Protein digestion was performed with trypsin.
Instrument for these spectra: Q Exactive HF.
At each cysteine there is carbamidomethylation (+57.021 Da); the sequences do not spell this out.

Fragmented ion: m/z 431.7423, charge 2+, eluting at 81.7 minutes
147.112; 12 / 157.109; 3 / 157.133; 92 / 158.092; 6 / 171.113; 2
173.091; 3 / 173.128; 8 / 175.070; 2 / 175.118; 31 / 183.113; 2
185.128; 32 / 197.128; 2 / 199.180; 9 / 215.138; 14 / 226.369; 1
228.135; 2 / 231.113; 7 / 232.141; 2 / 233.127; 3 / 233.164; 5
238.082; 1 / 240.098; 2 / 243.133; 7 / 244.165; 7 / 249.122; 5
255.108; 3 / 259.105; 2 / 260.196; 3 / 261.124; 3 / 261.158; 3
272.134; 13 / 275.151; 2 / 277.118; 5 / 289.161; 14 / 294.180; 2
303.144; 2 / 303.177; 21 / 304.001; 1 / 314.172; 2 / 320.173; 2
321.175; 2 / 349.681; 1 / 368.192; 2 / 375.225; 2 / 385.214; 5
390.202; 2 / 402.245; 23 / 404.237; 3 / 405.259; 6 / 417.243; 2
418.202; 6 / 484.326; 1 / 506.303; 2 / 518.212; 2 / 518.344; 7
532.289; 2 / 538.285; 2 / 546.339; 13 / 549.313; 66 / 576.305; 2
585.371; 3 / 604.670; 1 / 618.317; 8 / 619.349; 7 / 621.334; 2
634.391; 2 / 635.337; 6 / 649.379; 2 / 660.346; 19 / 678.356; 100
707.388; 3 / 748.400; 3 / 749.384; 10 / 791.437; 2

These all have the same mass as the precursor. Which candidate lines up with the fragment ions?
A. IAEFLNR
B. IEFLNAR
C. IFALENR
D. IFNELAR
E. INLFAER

Which one? A, IAEFLNR. Counting the matched b and y ions gives 7 for A, 4 for B, 5 for C, 3 for D and 3 for E.

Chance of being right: 98%
Fragment assignments: 157.109: y1-H2O, 157.133: a2, 158.092: y1-NH3, 175.118: y1, 185.128: b2, 228.135: internal LN, 233.164: internal FL-CO, 249.122: internal EF-CO, 259.105: internal EF-H2O, 261.158: internal FL, 272.134: y2-NH3, 277.118: internal EF, 289.161: y2, 314.172: b3, 385.214: y3-NH3, 390.202: internal EFL, 402.245: y3, 532.289: y4-NH3, 549.313: y4, 660.346: y5-H2O, 678.356: y5